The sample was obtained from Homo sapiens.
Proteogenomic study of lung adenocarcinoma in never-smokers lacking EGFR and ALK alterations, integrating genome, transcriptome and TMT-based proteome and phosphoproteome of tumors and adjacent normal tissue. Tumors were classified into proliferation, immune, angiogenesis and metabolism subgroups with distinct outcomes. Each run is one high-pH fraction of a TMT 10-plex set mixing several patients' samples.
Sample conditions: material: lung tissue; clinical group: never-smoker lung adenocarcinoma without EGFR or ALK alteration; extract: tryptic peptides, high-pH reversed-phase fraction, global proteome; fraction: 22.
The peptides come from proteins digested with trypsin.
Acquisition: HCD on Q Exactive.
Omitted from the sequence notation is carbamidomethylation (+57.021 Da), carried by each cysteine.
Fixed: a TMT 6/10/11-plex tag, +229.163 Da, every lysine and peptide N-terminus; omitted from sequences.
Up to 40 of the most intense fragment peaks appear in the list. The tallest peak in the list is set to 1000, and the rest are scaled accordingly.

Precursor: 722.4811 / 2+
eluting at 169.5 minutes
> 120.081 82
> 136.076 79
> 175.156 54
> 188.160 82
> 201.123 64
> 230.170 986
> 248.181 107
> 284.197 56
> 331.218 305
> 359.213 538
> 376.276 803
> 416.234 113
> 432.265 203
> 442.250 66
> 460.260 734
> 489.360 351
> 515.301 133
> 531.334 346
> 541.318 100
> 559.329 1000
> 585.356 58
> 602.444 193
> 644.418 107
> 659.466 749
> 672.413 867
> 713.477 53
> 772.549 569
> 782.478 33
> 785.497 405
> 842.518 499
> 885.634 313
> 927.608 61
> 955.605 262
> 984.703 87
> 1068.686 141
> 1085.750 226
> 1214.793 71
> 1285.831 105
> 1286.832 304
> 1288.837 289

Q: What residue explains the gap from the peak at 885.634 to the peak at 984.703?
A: Observed 99.069, residue mass 99.068, matched to valine (V).

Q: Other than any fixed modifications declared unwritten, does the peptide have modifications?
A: No, nothing to report.

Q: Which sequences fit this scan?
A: ETVILGLLK (confidence 99%)

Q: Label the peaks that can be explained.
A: int. TV (201.123), tag ion (230.170), int. ILG (284.197), a1 (331.218), b1 (359.213), y1 (376.276), a2 (432.265), b2-H2O (442.250), b2 (460.260), y2 (489.360), a3 (531.334), b3-H2O (541.318), b3 (559.329), y3 (602.444), a4 (644.418), y4 (659.466), b4 (672.413), precursor-H2O^2+ (713.477), y5 (772.549), b5 (785.497), b6 (842.518), y6 (885.634), a7 (927.608), b7 (955.605), y7 (984.703), b8 (1068.686), y8 (1085.750)